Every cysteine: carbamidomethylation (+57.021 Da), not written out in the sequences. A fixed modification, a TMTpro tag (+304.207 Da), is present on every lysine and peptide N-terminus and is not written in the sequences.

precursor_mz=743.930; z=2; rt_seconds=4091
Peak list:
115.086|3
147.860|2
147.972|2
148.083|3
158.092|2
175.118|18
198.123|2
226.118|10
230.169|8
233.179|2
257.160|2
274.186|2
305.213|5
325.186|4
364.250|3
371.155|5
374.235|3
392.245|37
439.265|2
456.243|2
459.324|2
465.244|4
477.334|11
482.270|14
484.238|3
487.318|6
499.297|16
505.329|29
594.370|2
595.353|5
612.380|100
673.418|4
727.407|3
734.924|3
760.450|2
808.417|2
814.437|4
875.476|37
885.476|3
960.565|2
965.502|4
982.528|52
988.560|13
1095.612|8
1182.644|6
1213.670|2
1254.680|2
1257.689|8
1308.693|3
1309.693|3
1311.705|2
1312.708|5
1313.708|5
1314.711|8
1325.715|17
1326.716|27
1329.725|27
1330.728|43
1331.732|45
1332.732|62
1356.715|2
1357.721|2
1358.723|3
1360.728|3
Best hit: SIPASDLPQVR
Confidence in the match: almost certain
PTMs: only the fixed ones
Bonds covered: 9 of 10
From protein: Unconventional myosin-Id (MYO1D, O94832)
Location: 791-801
Species: Homo sapiens
Measured neutral mass: 1485.845 Da
Residues whose order the peaks leave open: P8-Q9
Peak identities: [(175.118, "y1"), (274.186, "y2"), (499.297, "y4"), (612.380, "y5"), (727.407, "y6"), (814.437, "y7"), (885.476, "y8"), (982.528, "y9"), (1095.612, "y10"), (392.245, "b1"), (505.329, "b2"), (673.418, "b4"), (760.450, "b5"), (875.476, "b6"), (988.560, "b7"), (1213.670, "b9"), (158.092, "y1-NH3"), (257.160, "y2-NH3"), (482.270, "y4-NH3"), (595.353, "y5-NH3"), (965.502, "y9-NH3"), (487.318, "b2-H2O"), (364.250, "a1"), (477.334, "a2"), (960.565, "a7"), (734.924, "p-H2O^2"), (198.123, "int PQ-CO"), (226.118, "int PQ"), (325.186, "int PQV"), (371.155, "int PASD"), (484.238, "int PASDL"), (305.213, "cleaved tag")]

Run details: Organism: Homo sapiens. For digestion, trypsin was used. Data were collected with HCD fragmentation on Orbitrap Exploris 480.